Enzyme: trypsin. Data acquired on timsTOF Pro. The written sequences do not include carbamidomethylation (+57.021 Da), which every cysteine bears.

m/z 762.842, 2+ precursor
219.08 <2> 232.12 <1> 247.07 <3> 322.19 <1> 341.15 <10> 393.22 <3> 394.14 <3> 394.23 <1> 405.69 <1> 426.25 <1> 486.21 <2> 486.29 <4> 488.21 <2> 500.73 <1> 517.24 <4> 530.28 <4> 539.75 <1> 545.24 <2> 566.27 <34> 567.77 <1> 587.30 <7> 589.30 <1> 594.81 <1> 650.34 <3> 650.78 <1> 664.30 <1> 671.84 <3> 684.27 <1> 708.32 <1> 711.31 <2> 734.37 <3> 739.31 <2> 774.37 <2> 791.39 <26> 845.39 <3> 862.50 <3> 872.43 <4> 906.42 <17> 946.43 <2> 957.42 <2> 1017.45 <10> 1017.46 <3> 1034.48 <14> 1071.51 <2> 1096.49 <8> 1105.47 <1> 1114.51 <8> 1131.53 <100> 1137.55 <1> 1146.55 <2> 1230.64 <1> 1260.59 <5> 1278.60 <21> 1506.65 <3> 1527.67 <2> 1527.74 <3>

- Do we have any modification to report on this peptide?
  No, none to report.

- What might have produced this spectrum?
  {"DMFPQDGFGHAFR": "very strong, 99%"}

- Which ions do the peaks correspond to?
  y10 (1131.53); y10^2 (566.27); y7 (791.39); y11 (1278.60); y8 (906.42); y9 (1034.48); y10-NH3 (1114.51); y5 (587.30); y11-H2O (1260.59); y4 (530.28); y6 (734.37); b2 (247.07); b3 (394.14); y3 (393.22); y9-NH3 (1017.46); int PQDGF (545.24); int FPQD (488.21); y7-NH3 (774.37); a2 (219.08); y2 (322.19)

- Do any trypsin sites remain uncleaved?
  No, none.